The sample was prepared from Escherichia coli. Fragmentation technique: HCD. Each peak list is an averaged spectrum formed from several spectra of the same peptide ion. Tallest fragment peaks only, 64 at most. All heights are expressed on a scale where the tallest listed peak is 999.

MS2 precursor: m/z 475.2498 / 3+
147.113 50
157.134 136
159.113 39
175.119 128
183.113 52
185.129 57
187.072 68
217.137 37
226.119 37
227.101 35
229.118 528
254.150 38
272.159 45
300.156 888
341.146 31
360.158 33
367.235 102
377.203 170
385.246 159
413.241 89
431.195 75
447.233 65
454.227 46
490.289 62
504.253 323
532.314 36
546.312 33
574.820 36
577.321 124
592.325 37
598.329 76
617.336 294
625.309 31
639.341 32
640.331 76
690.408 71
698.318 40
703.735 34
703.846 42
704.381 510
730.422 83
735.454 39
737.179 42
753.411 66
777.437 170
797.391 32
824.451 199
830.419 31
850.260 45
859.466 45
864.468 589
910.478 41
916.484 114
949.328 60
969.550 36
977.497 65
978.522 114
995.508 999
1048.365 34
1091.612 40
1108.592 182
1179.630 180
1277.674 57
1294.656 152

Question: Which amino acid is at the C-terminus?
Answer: Residue: lysine (K).

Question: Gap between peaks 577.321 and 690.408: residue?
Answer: The match is leucine or isoleucine (L/I): gap 113.087, residue mass 113.084.

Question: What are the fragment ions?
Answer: 147.113 -> y1 +K | 377.203 -> y3 +TE | 490.289 -> y4 +I | 577.321 -> y5 +S | 690.408 -> y6 +L | 777.437 -> y7 +S | 864.468 -> y8 +S | 229.118 -> b2 +ID | 300.156 -> b3 +A | 413.241 -> b4 +I | 272.159 -> a3 | 385.246 -> a4

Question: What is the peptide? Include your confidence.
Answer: IDAIM[Oxidation]SSLSITEK
Reliability: 99%

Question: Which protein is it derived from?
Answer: Histidine-binding periplasmic protein (hisJ, P0AEU0), residues 86 to 98.

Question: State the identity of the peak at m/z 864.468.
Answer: At m/z 864.468 the ion is y8, which denotes the last 8 residues (SSLSITEK), charge 1+.

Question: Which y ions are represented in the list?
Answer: y1, y3, y4, y5, y6, y7 and y8.

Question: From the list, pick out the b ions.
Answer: b2, b3 and b4.